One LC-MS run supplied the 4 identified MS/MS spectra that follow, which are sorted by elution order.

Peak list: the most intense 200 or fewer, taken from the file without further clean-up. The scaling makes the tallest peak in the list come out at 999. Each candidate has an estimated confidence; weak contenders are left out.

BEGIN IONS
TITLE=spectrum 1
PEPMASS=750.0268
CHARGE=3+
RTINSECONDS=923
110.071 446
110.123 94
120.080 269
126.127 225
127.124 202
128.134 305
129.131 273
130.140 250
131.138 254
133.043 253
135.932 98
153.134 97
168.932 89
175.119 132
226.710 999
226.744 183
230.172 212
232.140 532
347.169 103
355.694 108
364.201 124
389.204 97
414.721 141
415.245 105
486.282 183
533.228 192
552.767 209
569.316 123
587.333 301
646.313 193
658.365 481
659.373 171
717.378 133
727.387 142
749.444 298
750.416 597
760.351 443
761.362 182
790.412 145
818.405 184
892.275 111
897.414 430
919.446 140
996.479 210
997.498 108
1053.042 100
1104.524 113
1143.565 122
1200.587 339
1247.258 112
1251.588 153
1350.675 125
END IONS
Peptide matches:
* (tmt)-GAGATAC(cam)TQGFVHNLGEDGR as its M+1 isotope (high)
Annotated peaks:
imm(H)	110.071
imm(F)	120.080
tag reporter	126.127
tag reporter	127.124
tag reporter	128.134
tag reporter	129.131
tag reporter	130.140
tag reporter	131.138
imm(C(cam))	133.043
y1	175.119
intact tag	230.172
y2	232.140
y3	347.169
b3	415.245
b4	486.282
y5	533.228
b5-H2O	569.316
b5	587.333
y6	646.313
b6	658.365
b6 isotope	659.373
y7	760.351
y7 isotope	761.362
a7	790.412
b7	818.405
y8	897.414
b8	919.446
y9	996.479
y9 isotope	997.498
b10	1104.524
y10	1143.565
y11	1200.587
b11	1251.588
b12	1350.675

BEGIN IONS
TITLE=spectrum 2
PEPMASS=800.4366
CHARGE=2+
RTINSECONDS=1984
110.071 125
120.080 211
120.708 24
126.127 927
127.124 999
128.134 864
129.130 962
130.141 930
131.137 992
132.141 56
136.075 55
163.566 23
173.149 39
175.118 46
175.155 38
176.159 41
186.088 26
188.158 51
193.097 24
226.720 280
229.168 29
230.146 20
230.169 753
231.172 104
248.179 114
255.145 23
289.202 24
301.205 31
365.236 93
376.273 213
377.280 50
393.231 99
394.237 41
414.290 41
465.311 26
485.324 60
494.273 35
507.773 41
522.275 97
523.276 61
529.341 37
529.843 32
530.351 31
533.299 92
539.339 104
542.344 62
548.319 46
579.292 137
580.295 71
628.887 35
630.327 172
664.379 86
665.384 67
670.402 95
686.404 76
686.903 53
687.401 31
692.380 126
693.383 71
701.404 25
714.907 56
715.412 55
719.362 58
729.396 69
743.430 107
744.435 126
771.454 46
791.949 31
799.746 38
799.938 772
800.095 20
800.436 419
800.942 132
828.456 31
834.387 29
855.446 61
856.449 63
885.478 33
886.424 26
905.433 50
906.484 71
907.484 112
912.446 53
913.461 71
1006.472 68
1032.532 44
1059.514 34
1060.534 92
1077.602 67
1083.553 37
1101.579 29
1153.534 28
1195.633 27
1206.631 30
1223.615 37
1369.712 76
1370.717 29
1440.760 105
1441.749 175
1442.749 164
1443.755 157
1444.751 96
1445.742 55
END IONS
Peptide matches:
* (tmt)-YEGLYGFYK(tmt) as its M+2 isotope (high)
Annotated peaks:
imm(F)	120.080
tag reporter	126.127
tag reporter	127.124
tag reporter	128.134
tag reporter	129.130
tag reporter	130.141
tag reporter	131.137
tag reporter isotope	132.141
imm(Y)	136.075
intact tag	230.169
intact tag isotope	231.172
a1	365.236
y1	376.273
y1 isotope	377.280
b1	393.231
b1 isotope	394.237
a2	494.273
b2	522.275
b2 isotope	523.276
y2	539.339
b3	579.292
b3 isotope	580.295
a4	664.379
a4 isotope	665.384
y3	686.404
y3 isotope	687.401
b4	692.380
b4 isotope	693.383
y4	743.430
y4 isotope	744.435
b5	855.446
b5 isotope	856.449
y5	906.484
y5 isotope	907.484
b6	912.446
b6 isotope	913.461
b7	1059.514
b7 isotope	1060.534

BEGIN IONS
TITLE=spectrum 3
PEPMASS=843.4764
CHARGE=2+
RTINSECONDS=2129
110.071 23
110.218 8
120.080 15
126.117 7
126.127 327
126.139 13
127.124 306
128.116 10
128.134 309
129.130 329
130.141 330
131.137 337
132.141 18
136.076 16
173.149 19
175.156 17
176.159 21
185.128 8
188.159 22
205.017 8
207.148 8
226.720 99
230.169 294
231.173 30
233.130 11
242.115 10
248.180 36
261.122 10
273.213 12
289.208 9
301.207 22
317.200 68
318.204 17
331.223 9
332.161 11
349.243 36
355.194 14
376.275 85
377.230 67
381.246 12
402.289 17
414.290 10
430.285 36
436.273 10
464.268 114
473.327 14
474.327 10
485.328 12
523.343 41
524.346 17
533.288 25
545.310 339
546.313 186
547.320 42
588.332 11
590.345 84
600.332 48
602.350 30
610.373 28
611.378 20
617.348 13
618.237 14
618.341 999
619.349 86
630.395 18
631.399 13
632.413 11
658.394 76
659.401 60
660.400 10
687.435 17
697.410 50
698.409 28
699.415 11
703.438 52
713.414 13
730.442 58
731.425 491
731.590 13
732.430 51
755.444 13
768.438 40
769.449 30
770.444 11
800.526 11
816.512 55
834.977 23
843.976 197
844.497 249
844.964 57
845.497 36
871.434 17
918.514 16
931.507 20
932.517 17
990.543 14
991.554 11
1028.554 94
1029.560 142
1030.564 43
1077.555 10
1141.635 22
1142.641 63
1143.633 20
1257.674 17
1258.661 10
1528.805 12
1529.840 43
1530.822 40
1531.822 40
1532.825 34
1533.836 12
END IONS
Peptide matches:
* (tmt)-SLDLPYASSFK(tmt) (high)
Annotated peaks:
imm(F)	120.080
tag reporter	126.117
tag reporter	126.127
tag reporter	127.124
tag reporter	128.134
tag reporter	129.130
tag reporter	130.141
tag reporter	131.137
tag reporter isotope	132.141
imm(Y)	136.076
intact tag	230.169
intact tag isotope	231.173
a1	289.208
b1	317.200
b1 isotope	318.204
int. PYA	332.161
y1	376.275
a2	402.289
b2	430.285
y2	523.343
y2 isotope	524.346
b3	545.310
b3 isotope	546.313
b3 2nd isotope	547.320
y3	610.373
y3 isotope	611.378
a4	630.395
a4 isotope	631.399
b4	658.394
b4 isotope	659.401
b4 2nd isotope	660.400
y4	697.410
y4 isotope	698.409
y4 2nd isotope	699.415
b5	755.444
y5	768.438
y5 isotope	769.449
y5 2nd isotope	770.444
b6	918.514
y6	931.507
y6 isotope	932.517
y7	1028.554
y8	1141.635

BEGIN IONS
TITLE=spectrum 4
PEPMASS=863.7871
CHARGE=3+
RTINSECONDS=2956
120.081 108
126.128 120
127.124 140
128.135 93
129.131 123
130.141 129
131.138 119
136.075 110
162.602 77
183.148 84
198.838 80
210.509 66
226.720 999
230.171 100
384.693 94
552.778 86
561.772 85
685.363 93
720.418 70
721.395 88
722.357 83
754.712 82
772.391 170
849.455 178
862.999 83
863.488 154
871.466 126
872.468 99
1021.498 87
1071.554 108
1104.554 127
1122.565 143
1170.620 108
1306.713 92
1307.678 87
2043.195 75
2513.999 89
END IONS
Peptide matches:
* (tmt)-VDLYEN(deam)GTIAIVEAVSPELGNR (fairly high)
Annotated peaks:
tag reporter	126.128
tag reporter	127.124
tag reporter	128.135
tag reporter	129.131
tag reporter	130.141
tag reporter	131.138
imm(Y)	136.075
intact tag	230.171
y6	685.363
b4	720.418
y7	772.391
b5	849.455
y8	871.466
y8 isotope	872.468
b7	1021.498
y10	1071.554
b8-H2O	1104.554
b8	1122.565
y11	1170.620
b10	1306.713

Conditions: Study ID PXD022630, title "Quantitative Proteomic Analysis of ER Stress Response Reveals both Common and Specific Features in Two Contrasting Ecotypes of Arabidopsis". Organism of origin: Arabidopsis thaliana. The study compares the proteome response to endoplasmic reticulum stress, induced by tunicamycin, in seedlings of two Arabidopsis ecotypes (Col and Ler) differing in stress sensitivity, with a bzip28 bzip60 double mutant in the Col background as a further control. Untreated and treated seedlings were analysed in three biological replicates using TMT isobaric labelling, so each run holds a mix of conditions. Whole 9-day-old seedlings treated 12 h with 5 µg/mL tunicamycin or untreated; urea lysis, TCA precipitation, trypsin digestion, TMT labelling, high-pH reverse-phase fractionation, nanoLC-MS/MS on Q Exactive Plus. Experimental condition: material: whole seedlings. The proteins had been digested by trypsin. Fragmentation used: HCD.